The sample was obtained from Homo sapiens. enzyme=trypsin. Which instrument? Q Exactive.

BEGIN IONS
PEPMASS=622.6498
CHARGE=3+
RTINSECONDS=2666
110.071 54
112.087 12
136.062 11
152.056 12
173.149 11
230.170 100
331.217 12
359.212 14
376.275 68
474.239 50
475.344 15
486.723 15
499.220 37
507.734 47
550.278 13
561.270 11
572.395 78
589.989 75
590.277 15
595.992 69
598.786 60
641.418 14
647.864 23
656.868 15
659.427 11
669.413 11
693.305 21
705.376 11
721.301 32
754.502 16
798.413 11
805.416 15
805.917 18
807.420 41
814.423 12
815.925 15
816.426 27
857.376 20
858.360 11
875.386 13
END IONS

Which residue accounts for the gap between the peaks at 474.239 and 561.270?
Delta = 87.031; match: serine (S) (residue mass 87.032).

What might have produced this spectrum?
(+229.16)-EDSC(+57.02)HRLS(+79.97)PVK(+229.16)
Estimated confidence: 99%
Other possibilities: -

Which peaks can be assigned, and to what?
230.17 -> cleaved tag; 572.40 -> y3; 589.99 -> precursor-H3PO4+++; 376.28 -> y1; 598.79 -> b8-H3PO4++; 110.07 -> Imm-H; 474.24 -> b2; 507.73 -> b6++; 499.22 -> b6-NH3++; 721.30 -> b4; 647.86 -> y9-H3PO4++; 693.31 -> a4; 754.50 -> y5-H3PO4; 475.34 -> y2; 641.42 -> y4-H3PO4; 359.21 -> b1; 112.09 -> Imm-R-NH3; 331.22 -> a1; 858.36 -> b5; 705.38 -> y10-H3PO4++; 561.27 -> b3